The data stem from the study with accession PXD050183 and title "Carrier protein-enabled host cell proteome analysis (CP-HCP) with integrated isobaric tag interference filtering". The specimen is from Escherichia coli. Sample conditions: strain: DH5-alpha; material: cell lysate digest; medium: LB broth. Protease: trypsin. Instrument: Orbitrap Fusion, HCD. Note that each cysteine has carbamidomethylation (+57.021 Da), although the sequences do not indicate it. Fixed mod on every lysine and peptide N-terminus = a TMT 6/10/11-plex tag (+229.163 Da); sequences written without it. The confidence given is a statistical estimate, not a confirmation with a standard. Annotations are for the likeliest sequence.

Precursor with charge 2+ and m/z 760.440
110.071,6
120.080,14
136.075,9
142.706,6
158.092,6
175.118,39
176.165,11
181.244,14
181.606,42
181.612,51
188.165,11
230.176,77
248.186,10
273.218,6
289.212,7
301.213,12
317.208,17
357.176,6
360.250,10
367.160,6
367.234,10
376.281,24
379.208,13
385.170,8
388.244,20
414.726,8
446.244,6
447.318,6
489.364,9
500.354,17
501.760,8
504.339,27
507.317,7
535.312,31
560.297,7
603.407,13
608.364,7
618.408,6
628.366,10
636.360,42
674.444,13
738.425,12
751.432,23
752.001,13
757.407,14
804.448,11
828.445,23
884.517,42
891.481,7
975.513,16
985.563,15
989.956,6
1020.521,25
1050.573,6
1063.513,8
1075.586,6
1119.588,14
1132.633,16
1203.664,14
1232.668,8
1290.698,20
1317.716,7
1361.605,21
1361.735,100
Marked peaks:
* 120.080 = imm F
* 158.092 = y1-NH3
* 175.118 = y1
* 289.212 = a1
* 317.208 = b1
* 357.176 = int TPAS
* 360.250 = a2
* 385.170 = int PASE
* 388.244 = b2
* 500.354 = y4
* 507.317 = a3
* 535.312 = b3
* 608.364 = a4
* 636.360 = b4
* 751.432 = p-H2O²⁺
* 804.448 = b6
* 884.517 = y8
* 891.481 = b7
* 985.563 = y9
* 1020.521 = b8
* 1119.588 = b9
* 1132.633 = y10
* 1203.664 = y11
* 1232.668 = b10
Peptide matches:
1) SAFTPASEVLLR (99%)
Elemental formula: C66[13C]4H115N16[15N]O20
Calculated mass: 1518.8609 Da
Share of listed intensity explained: 38%
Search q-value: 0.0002
Protein match: Ribosomal RNA small subunit methyltransferase C (rsmC, Q8X510)
Location: 2-13
Neutral mass: 1518.865 Da